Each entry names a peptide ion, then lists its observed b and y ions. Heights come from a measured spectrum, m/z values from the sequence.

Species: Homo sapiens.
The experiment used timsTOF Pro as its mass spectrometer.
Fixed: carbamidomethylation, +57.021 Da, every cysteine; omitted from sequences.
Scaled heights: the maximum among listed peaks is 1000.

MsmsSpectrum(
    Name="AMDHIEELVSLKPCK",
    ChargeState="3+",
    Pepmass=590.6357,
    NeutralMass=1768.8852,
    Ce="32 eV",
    peaks=[(307.143, 287, "y2"), (366.707, 694, "y6 2+"), (404.196, 597, "y3"), (455.171, 376, "b4"), (470.216, 578, "b8 2+"), (532.291, 252, "y4"), (537.305, 256, "y9 2+"), (563.266, 43, "b10 2+"), (568.255, 314, "b5"), (645.375, 542, "y5"), (697.297, 523, "b6"), (732.382, 314, "b13 2+"), (732.407, 868, "y6"), (826.340, 1000, "b7"), (831.476, 578, "y7"), (939.424, 291, "b8"), (1038.492, 426, "b9"), (1125.525, 198, "b10")]
)

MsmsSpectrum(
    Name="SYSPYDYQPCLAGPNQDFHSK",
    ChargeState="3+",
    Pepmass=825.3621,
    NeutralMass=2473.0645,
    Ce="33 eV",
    peaks=[(338.135, 561, "b3"), (486.730, 617, "y8 2+"), (515.241, 339, "y9 2+"), (518.272, 617, "y4"), (598.251, 628, "b5"), (633.299, 428, "y5"), (713.278, 472, "b6"), (735.843, 350, "y13 2+"), (761.358, 494, "y6"), (799.873, 639, "y14 2+"), (875.401, 400, "y7"), (876.341, 400, "b7"), (881.404, 533, "y15 2+"), (938.918, 517, "y16 2+"), (972.453, 355, "y8"), (1004.400, 117, "b8"), (1020.449, 561, "y17 2+"), (1029.475, 244, "y9"), (1068.976, 1000, "y18 2+"), (1100.512, 578, "y10"), (1112.492, 567, "y19 2+"), (1213.596, 372, "y11"), (1261.483, 433, "b10")]
)

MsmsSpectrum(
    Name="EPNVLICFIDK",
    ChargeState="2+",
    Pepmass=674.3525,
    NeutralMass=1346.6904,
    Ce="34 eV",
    peaks=[(375.224, 420, "y3"), (440.214, 486, "b4"), (522.292, 141, "y4"), (553.298, 562, "b5"), (682.323, 604, "y5"), (795.407, 684, "y6"), (908.491, 1000, "y7"), (973.481, 245, "b8"), (1007.559, 307, "y8"), (1121.602, 396, "y9")]
)

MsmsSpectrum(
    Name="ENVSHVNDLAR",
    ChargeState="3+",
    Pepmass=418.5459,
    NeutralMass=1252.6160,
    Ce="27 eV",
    peaks=[(359.240, 288, "y3"), (412.722, 913, "y7 2+"), (456.238, 54, "y8 2+"), (474.267, 380, "y4"), (588.310, 685, "y5"), (687.378, 1000, "y6"), (824.437, 337, "y7"), (911.469, 620, "y8")]
)

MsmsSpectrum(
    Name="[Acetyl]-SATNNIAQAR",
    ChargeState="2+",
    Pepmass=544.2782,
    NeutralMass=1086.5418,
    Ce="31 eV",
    peaks=[(374.215, 725, "y3"), (445.252, 594, "y4"), (530.221, 400, "b5"), (558.336, 312, "y5"), (643.305, 562, "b6"), (672.379, 569, "y6"), (786.422, 1000, "y7"), (887.469, 400, "y8"), (913.437, 425, "b9")]
)

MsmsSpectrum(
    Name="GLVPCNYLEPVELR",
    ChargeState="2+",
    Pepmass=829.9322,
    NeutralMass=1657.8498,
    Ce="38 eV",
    peaks=[(288.203, 1000, "y2"), (613.367, 872, "y5"), (742.409, 709, "y6"), (855.493, 701, "y7"), (1018.557, 615, "y8"), (1046.498, 539, "b9"), (1132.600, 299, "y9"), (1292.630, 393, "y10"), (1389.683, 385, "y11")]
)

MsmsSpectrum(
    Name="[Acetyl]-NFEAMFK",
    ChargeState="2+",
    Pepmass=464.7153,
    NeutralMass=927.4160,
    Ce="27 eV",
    peaks=[(294.181, 152, "y2"), (425.222, 450, "y3"), (433.172, 386, "b3"), (496.259, 688, "y4"), (504.209, 1000, "b4"), (635.249, 762, "b5"), (782.318, 67, "b6")]
)

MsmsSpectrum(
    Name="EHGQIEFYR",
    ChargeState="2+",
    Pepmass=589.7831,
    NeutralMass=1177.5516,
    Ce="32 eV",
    peaks=[(267.109, 351, "b2"), (324.130, 355, "b3"), (338.182, 321, "y2"), (452.189, 274, "b4"), (485.251, 193, "y3"), (565.273, 297, "b5"), (614.293, 1000, "y4"), (727.377, 251, "y5"), (855.436, 336, "y6"), (912.457, 579, "y7")]
)

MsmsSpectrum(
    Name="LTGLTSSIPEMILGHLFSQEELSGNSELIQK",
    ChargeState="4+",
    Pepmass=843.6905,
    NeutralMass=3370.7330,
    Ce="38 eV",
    peaks=[(275.171, 775, "y2"), (385.245, 640, "b4"), (486.292, 1000, "b5"), (544.801, 838, "y10 2+"), (573.324, 685, "b6"), (630.382, 820, "y5"), (660.356, 811, "b7"), (717.414, 802, "y6"), (773.440, 847, "b8"), (831.457, 685, "y7"), (832.458, 450, "b16 2+"), (888.479, 721, "y8"), (905.992, 883, "b17 2+"), (949.508, 685, "b18 2+"), (975.511, 811, "y9"), (999.536, 585, "b10"), (1013.538, 865, "b19 2+"), (1078.059, 811, "b20 2+"), (1130.576, 820, "b11"), (1142.580, 360, "b21 2+"), (1217.637, 387, "y11"), (1251.631, 676, "y22 2+"), (1300.157, 315, "y23 2+")]
)

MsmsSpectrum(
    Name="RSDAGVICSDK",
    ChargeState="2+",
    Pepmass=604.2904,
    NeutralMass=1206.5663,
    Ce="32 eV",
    peaks=[(359.167, 644, "b3"), (509.202, 1000, "y4"), (586.294, 438, "b6"), (622.286, 541, "y5"), (699.378, 616, "b7"), (859.409, 500, "b8"), (946.441, 370, "b9"), (1051.472, 336, "y10"), (1061.468, 294, "b10")]
)